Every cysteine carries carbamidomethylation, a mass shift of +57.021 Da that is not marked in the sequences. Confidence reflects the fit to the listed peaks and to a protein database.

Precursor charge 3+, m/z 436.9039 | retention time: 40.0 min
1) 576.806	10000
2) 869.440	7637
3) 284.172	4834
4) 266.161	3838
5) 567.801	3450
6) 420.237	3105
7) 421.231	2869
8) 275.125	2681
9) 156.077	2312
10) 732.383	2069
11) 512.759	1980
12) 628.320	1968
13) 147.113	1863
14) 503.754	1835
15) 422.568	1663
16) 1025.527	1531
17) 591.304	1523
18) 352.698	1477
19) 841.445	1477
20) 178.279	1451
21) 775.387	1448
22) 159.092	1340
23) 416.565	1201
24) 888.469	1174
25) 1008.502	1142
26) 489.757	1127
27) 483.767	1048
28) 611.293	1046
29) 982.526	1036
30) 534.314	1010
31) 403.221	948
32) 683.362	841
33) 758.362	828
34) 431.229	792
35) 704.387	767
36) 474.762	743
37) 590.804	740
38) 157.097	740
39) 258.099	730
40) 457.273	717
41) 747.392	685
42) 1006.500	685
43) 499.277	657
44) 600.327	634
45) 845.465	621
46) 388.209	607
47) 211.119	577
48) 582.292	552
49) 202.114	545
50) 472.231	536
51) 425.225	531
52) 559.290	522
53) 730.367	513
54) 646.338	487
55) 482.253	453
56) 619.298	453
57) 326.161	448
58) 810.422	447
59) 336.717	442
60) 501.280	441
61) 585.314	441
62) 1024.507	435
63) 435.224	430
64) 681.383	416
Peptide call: [+43.0058]-LWREFLHHK (confidence 90%)
Modified residues: carbamylation on the N-terminus | Calculated monoisotopic mass: 1307.6887 Da | Precursor error: +0.9 ppm | Explained intensity: 55% | Protein: Alpha-2-macroglobulin receptor-associated protein (LRPAP1, P30533) | Position in protein: 172-180 | Species: Homo sapiens | Measured neutral mass: 1307.690 Da | Residues the ladder does not order: none
Peak identities: {"y8++": 576.806, "y2": 284.172, "y2-H2O": 266.161, "y8-H2O++": 567.801, "y3": 421.231, "HH internal": 275.125, "b4": 628.320, "y1": 147.113, "b7": 1025.527, "b5": 775.387, "immonium W": 159.092, "b6": 888.469, "b7-NH3": 1008.502, "y7++": 483.767, "b4-NH3": 611.293, "y4": 534.314, "y3-H2O": 403.221, "b5-NH3": 758.362, "prec-NH3+++": 431.229, "y7-H2O++": 474.762, "b1": 157.097, "a5": 747.392, "b3": 499.277, "a4": 600.327, "LHH internal": 388.209, "y3++": 211.119, "WRE internal": 472.231, "b3-NH3": 482.253, "WREF internal": 619.298, "y6": 810.422, "y5": 681.383}

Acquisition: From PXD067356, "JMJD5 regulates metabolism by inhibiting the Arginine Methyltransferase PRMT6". The study covers Homo sapiens and Mus musculus. Experimental condition: genotype: JMJD5 catalytically dead mutant. Peptides were produced with trypsin as the protease. The instrument in this experiment was Orbitrap Fusion Lumos; ions were fragmented by HCD.